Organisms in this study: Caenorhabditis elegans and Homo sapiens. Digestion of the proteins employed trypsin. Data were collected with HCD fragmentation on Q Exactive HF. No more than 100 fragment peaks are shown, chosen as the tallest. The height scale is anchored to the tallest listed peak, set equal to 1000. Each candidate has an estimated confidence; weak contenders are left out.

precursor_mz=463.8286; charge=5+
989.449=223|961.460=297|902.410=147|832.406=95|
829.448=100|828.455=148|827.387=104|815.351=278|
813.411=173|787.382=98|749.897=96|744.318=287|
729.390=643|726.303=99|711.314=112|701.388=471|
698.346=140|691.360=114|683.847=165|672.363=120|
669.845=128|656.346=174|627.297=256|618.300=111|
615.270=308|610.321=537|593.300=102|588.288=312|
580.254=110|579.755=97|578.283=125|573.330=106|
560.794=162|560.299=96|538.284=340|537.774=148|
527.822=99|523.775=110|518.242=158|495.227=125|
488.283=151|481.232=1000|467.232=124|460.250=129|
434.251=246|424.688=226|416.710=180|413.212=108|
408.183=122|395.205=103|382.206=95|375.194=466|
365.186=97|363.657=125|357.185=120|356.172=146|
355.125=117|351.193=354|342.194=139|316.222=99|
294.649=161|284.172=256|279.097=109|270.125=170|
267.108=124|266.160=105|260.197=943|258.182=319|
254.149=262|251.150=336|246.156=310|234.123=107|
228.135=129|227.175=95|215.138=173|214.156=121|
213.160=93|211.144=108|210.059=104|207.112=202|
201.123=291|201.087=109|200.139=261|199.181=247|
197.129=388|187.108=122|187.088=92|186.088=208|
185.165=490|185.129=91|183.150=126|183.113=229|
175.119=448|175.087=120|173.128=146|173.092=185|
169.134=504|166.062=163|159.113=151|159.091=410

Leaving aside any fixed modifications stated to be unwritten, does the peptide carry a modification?
No, none to report.

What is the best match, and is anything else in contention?
IHEAHLMEIQANLAESDEHK
Probability: 99%

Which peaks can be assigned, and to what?
y3++ = 207.112, b2 = 251.150, y2-H2O = 266.160, y2 = 284.172, b5++ = 294.649, b6++ = 351.193, y6-H2O++ = 363.657, y3-H2O = 395.205, y7++ = 408.183, y3 = 413.212, b7++ = 416.710, b8++ = 481.232, b9++ = 537.774, b5 = 588.288, b10-NH3++ = 593.300, y5 = 615.270, y6-H2O = 726.303, y6 = 744.318, y7 = 815.351, b7 = 832.406, b8 = 961.460

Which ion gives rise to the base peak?
The peak at m/z 481.232 belongs to b8++, i.e. the first 8 residues (IHEAHLME), charge 2+.

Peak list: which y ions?
y2, y3, y5, y6 and y7.